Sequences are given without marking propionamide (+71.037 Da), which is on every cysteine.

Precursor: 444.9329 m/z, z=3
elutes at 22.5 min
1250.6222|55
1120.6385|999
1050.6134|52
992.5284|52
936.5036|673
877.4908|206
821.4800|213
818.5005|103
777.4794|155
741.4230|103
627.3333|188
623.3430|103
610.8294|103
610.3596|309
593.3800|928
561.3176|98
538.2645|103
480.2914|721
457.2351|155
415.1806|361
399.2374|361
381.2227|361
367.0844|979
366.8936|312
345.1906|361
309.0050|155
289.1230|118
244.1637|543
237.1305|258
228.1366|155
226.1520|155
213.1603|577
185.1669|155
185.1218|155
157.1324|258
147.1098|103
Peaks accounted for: a2 at 185.1669; b2 at 213.1603; y2 at 244.1637; y3 at 381.2227; internal-AIDD at 415.1806; y4 at 480.2914; y5 at 593.3800; y11++ at 610.3596; b6 at 627.3333; y7 at 821.4800; y8 at 936.5036; y10 at 1120.6385
Suggested sequence: IVAIDDIIVHPK
Probability: 0.99
Modifications: none; Formula: C62H105N15O17; Monoisotopic mass: 1331.7813 Da; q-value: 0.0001; Protein's organism: Dicentrarchus labrax

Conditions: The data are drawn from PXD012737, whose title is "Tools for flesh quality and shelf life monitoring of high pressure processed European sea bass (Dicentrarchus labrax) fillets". The sample comes from Dicentrarchus labrax. The study tests how high pressure processing (600 MPa, 25 °C, 5 min) affects the quality and shelf life of European sea bass fillets stored at 2 °C, compared with unprocessed control fillets. Label-free SWATH-MS proteomics was run on pooled myofibrillar and sarcoplasmic protein extracts from control and processed fillets after short-term and long-term storage. Conditions of this sample: run type: pooled QC. enzyme=trypsin. Instrument of acquisition: TripleTOF 5600.